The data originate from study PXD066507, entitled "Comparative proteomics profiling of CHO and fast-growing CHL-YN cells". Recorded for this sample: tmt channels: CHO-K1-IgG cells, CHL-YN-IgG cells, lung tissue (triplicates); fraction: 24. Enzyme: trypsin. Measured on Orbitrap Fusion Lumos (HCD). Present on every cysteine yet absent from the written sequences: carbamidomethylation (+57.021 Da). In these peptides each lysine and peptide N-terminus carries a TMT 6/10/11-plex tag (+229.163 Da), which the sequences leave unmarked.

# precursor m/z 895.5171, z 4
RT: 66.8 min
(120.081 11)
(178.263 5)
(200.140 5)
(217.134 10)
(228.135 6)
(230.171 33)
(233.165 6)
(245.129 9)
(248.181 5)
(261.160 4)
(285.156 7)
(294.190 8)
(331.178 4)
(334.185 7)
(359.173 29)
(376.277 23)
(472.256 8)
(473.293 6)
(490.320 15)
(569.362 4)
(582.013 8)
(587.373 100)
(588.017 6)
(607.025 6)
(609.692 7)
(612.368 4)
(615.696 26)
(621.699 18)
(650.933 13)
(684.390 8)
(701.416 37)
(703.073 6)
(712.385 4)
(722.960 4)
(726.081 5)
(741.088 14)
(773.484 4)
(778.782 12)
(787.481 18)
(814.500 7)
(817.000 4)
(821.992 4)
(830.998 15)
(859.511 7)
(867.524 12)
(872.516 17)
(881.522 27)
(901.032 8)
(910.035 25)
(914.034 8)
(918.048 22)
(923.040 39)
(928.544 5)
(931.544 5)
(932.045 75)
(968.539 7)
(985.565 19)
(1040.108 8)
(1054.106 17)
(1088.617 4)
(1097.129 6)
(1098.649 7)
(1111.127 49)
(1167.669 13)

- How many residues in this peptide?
  24 residues.

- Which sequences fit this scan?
  KQKVEGSESTTPFNLFIGNLNPNK (very strong)

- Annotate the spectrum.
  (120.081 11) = imm. F
(178.263 5) = ?
(200.140 5) = NL-CO internal
(217.134 10) = PF-CO internal
(228.135 6) = NL internal
(230.171 33) = whole tag
(233.165 6) = LF-CO internal
(245.129 9) = PF internal
(248.181 5) = ?
(261.160 4) = LF internal
(285.156 7) = IGN internal
(294.190 8) = y3^2+
(331.178 4) = ?
(334.185 7) = ?
(359.173 29) = PFN internal
(376.277 23) = y1
(472.256 8) = PFNL internal
(473.293 6) = y2-NH3
(490.320 15) = y2
(569.362 4) = y3-H2O
(582.013 8) = ?
(587.373 100) = y3
(588.017 6) = b10^3+
(607.025 6) = ?
(609.692 7) = ?
(612.368 4) = ?
(615.696 26) = ?
(621.699 18) = b11^3+
(650.933 13) = b5^2+
(684.390 8) = y4-NH3
(701.416 37) = y4
(703.073 6) = b13^3+
(712.385 4) = ?
(722.960 4) = b7^2+
(726.081 5) = ?
(741.088 14) = b14^3+
(773.484 4) = ?
(778.782 12) = b15^3+
(787.481 18) = b8^2+
(814.500 7) = y5
(817.000 4) = ?
(821.992 4) = b9-H2O^2+
(830.998 15) = b9^2+
(859.511 7) = ?
(867.524 12) = ?
(872.516 17) = b10-H2O^2+
(881.522 27) = b10^2+
(901.032 8) = ?
(910.035 25) = ?
(914.034 8) = ?
(918.048 22) = ?
(923.040 39) = b11-H2O^2+
(928.544 5) = y6
(931.544 5) = ?
(932.045 75) = b11^2+
(968.539 7) = y7-NH3
(985.565 19) = y7
(1040.108 8) = ?
(1054.106 17) = b13^2+
(1088.617 4) = ?
(1097.129 6) = ?
(1098.649 7) = y8
(1111.127 49) = b14^2+
(1167.669 13) = b15^2+

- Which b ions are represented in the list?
  b5, b7, b8, b9, b10, b11, b13, b14 and b15.